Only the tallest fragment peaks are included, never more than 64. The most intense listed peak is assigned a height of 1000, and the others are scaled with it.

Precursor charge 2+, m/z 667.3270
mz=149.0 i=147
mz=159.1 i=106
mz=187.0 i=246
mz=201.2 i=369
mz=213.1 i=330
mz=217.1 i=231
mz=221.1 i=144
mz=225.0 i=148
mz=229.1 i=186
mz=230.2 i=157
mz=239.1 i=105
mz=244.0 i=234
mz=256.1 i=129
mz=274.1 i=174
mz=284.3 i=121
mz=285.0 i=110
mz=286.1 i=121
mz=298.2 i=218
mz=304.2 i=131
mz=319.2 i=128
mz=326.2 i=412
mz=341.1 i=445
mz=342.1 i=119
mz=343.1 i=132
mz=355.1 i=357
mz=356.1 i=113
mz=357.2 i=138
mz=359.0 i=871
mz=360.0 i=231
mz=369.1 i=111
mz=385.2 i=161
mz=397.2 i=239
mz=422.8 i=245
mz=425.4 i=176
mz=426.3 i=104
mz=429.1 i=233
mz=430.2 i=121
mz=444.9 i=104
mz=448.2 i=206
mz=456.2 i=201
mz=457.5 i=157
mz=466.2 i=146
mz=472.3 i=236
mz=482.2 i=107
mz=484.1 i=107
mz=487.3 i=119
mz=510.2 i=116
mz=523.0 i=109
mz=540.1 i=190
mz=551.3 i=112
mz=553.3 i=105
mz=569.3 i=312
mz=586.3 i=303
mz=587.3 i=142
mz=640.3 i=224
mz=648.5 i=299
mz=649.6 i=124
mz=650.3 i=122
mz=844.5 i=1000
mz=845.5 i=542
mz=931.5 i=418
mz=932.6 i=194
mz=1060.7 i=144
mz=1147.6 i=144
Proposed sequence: ADSESPVTVETAK
Match confidence: 99%
Modifications: none
Chemical formula: C55H92N14O24
Precursor error: -1.1 ppm
Matched intensity: 35%
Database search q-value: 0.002
From protein: Copper amine oxidase domain protein (Ccel_1942, B8I3E7)
Organism: Ruminiclostridium cellulolyticum
Observed mass: 1332.639 Da
Order taken from the database: A1-D2, P6-V7, T8-V9, T11-K13
Annotated peaks: a2 (159.1), b2 (187.0), y2-NH3 (201.2), b3-H2O (256.1), b3 (274.1), y3 (319.2), b4-H2O (385.2), y8²⁺ (422.8), y4 (448.2), b6-H2O (569.3), y6 (648.5), y6 isotope (649.6), y8 (844.5), y8 isotope (845.5), y9 (931.5), y9 isotope (932.6), y11 (1147.6)

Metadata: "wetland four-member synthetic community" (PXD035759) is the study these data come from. The sample: organism: Ruminiclostridium cellulolyticum + Desulfovibrio vulgaris + Methanospirillum hungatei + Methanosaeta concilii; strain: H10 + Hildenborough + JF-1 + GP6; material: cells (quad-culture cell pellet); medium: modified VM medium with 10 g/L cellulose. Digestion of the proteins employed trypsin. Acquisition: HCD on LTQ Orbitrap Elite. Fragment masses are of low resolution, good to about 0.5 m/z.